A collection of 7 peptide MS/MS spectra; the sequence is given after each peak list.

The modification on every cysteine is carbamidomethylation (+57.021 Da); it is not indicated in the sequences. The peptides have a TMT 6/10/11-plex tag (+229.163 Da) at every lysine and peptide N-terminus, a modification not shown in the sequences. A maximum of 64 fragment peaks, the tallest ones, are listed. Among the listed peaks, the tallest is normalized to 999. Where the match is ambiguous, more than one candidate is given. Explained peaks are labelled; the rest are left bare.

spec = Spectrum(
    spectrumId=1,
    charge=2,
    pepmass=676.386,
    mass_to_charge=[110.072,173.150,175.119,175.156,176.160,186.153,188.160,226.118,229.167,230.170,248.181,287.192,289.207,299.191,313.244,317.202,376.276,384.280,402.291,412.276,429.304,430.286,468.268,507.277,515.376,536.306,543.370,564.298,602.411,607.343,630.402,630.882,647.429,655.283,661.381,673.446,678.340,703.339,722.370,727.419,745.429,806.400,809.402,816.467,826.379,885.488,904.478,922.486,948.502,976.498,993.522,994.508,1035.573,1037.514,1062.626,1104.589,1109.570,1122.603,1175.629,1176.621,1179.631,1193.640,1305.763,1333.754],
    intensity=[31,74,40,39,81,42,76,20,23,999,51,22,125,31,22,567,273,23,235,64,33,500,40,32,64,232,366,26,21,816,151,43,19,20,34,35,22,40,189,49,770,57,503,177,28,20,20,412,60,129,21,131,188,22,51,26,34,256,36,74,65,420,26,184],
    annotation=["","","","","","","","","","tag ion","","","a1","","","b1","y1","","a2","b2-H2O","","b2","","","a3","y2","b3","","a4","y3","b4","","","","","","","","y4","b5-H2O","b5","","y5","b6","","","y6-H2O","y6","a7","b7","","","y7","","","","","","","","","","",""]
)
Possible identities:
* SILSDACK [high, 99%]
Modified residues: only the fixed ones
Bond coverage: 7 of 7
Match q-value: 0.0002
Protein's organism: Staphylococcus aureus

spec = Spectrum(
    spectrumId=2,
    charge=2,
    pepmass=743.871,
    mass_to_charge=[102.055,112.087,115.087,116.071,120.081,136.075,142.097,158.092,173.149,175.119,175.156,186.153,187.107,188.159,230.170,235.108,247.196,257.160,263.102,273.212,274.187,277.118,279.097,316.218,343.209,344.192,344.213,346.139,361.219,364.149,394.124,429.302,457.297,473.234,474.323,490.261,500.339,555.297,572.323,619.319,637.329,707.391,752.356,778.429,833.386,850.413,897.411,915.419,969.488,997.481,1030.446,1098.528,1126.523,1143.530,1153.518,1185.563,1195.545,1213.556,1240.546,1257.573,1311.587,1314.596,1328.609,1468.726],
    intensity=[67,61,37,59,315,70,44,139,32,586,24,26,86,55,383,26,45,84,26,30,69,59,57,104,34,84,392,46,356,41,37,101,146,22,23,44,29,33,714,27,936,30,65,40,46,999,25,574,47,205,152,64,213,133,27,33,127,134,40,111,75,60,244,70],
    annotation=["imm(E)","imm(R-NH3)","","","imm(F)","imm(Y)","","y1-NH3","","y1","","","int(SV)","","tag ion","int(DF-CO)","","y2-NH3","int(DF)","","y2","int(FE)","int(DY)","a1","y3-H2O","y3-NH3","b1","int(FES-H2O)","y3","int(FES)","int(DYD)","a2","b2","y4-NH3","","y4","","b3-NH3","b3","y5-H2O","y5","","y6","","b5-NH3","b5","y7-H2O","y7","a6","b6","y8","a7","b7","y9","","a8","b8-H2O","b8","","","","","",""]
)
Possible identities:
* NLDYDFESVR [high, 99%]
Modified residues: only the fixed ones
Bond coverage: 9 of 9
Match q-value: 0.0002
Protein's organism: Staphylococcus aureus

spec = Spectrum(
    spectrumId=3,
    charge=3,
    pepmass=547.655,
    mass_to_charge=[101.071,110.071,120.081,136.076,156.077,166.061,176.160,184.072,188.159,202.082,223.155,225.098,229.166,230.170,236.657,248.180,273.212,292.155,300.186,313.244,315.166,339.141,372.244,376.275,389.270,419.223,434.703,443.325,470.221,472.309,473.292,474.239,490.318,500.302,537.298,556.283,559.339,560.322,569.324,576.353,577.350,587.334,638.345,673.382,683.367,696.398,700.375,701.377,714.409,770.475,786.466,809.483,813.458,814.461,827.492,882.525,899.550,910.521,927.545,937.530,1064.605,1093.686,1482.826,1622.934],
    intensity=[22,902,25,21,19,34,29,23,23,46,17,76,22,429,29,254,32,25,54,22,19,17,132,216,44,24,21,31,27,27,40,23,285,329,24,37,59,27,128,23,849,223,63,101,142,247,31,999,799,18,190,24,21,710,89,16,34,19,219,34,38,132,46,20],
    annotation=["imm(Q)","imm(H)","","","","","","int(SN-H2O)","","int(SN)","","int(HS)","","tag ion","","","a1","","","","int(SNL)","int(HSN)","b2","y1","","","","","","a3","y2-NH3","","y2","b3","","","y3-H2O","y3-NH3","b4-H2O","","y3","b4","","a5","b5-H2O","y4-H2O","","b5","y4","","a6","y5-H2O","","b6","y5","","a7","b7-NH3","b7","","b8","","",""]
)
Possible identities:
* AAQSNLIHSNK [high, 99%]
Modified residues: only the fixed ones
Bond coverage: 9 of 10
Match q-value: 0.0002
Protein's organism: Staphylococcus aureus

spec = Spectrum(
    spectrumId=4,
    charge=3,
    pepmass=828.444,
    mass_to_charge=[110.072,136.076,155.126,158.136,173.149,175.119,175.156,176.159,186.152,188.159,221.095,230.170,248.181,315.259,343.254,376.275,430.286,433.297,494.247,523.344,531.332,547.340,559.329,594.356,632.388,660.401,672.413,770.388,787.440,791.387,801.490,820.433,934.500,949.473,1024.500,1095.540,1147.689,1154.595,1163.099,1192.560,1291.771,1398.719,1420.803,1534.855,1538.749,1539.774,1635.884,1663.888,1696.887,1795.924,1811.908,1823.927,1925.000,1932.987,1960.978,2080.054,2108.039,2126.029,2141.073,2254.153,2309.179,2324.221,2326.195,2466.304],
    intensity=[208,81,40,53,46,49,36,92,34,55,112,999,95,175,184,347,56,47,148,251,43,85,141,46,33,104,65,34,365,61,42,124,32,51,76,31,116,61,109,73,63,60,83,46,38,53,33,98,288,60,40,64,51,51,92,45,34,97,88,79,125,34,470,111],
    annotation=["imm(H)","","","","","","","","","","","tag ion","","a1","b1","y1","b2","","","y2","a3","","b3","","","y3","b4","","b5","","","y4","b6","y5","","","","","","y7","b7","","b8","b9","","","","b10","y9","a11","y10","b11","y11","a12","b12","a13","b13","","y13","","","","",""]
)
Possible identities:
* ISELDFKENECHFK [high, 99%]
Modified residues: only the fixed ones
Bond coverage: 13 of 13
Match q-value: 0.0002
Protein's organism: Staphylococcus aureus

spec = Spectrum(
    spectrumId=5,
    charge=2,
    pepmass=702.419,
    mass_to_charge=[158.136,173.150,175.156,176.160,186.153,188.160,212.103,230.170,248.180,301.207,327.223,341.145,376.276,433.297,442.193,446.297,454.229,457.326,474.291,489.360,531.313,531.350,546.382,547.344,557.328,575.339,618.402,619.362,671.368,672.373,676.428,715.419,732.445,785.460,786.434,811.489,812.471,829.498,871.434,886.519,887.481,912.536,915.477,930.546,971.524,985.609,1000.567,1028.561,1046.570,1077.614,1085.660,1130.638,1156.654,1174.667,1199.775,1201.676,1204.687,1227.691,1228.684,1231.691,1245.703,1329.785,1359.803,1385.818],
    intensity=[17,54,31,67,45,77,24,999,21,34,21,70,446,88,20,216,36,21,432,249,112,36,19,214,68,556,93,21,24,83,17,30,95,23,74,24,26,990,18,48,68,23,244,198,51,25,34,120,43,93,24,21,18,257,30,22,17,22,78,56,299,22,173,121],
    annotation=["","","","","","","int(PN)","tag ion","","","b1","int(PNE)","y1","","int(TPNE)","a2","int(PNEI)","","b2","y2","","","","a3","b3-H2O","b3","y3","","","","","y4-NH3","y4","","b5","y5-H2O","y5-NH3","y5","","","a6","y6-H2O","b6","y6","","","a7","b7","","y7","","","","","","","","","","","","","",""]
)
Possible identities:
* PFTPNEIK [high, 99%]
Modified residues: only the fixed ones
Bond coverage: 7 of 7
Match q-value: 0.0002

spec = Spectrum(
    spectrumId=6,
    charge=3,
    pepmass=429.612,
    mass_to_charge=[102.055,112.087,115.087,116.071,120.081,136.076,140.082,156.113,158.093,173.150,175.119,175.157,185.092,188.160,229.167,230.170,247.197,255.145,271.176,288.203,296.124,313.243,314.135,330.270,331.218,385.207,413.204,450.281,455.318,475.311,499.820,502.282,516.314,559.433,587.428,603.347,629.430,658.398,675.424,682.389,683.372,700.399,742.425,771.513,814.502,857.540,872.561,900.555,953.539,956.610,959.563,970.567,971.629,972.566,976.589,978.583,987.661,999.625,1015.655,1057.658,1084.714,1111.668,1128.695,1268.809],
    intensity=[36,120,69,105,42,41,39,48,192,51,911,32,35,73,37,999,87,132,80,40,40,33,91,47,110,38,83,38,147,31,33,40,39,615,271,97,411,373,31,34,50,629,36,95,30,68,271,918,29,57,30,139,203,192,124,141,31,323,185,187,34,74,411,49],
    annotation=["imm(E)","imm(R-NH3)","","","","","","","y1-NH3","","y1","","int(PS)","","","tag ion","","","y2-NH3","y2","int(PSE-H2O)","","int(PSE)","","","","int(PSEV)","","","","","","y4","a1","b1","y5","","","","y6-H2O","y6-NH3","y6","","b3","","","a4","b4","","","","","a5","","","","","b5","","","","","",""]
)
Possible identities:
* KPSEVLR [high, 99%]
Modified residues: only the fixed ones
Bond coverage: 6 of 6
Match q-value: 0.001
Protein's organism: Staphylococcus aureus

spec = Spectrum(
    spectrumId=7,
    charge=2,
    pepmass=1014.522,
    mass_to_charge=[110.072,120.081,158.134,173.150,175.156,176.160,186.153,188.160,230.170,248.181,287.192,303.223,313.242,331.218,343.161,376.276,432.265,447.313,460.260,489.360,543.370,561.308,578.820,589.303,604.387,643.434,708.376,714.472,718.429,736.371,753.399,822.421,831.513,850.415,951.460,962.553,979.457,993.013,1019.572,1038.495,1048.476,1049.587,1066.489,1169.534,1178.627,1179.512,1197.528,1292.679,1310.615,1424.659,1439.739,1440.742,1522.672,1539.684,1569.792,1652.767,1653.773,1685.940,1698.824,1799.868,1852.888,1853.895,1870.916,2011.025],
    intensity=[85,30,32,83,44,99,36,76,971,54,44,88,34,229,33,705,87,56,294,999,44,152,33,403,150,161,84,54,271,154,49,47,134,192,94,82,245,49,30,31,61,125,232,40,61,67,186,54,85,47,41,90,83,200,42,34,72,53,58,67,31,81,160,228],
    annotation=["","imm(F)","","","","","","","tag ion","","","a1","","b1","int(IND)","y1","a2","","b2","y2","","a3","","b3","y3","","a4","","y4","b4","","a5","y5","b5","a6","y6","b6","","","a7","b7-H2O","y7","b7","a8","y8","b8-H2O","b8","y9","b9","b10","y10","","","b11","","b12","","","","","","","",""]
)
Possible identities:
* TEEFNESMINDIK [high, 99%]
Modified residues: only the fixed ones
Bond coverage: 12 of 12
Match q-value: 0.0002
Protein's organism: Staphylococcus aureus

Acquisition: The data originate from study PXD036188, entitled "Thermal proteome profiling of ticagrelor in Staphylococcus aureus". Sample species: Staphylococcus aureus. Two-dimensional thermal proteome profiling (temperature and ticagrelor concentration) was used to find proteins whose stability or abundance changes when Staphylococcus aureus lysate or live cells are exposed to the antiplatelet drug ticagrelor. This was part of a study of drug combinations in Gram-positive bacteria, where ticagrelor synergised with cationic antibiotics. The sample was digested using trypsin. Measured on Q Exactive.